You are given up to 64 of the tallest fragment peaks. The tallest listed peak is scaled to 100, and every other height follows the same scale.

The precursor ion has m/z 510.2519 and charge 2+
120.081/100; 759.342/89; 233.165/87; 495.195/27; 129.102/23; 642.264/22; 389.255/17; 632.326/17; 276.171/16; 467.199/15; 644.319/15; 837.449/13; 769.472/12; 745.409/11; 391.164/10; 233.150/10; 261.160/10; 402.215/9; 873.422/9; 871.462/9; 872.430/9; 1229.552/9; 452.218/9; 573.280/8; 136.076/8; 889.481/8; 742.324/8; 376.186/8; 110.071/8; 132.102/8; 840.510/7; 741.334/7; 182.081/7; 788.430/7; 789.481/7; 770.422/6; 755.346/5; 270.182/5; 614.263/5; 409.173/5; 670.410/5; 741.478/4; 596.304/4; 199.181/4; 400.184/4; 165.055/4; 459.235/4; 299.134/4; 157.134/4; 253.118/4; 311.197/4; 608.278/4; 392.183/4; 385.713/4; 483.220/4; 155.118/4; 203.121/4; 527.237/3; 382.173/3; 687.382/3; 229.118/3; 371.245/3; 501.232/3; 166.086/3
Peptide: FLDANGHFV (0.99)
Theoretical neutral mass: 1018.4872 Da; Precursor mass error: +2.0 ppm; Bonds covered: 7 of 8; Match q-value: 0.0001; Observed mass: 1018.489 Da
Matched peaks: 120.08 is immonium F; 759.34 is y7; 233.17 is a2; 644.32 is y6; 261.16 is b2; 402.22 is y3; 872.43 is y8; 573.28 is y5; 742.32 is y7-NH3; 376.19 is b3; 110.07 is immonium H; 741.33 is y7-H2O; 755.35 is b7; 459.24 is y4; 229.12 is internal LD
Likely interfering peptide: FKIPSNTTL/2 at m/z 510.79, with 132.10 is y1; 233.15 is y2; 276.17 is b2; 389.26 is b3; 632.33 is y6; 687.38 is b6; 745.41 is y7; 788.43 is b7; 889.48 is b8

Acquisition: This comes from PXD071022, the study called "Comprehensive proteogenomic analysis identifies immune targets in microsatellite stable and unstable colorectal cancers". The sample originates from Homo sapiens. HLA class I immunopeptidomics of primary colorectal tumours was combined with matched RNA-seq. The aim was to find tumour-associated and aberrantly expressed tumour-specific antigens, and to test whether microsatellite-stable tumours are antigen poor compared with microsatellite-unstable ones. Each tumour gave one immunoprecipitation, injected twice. Experimental condition: material: primary tumor tissue (colon); clinical group: colorectal adenocarcinoma; extract: HLA class I peptides (W6/32 immunoprecipitation). Enzyme field: none; sample not digested. The mass spectrometer was Orbitrap Ascend.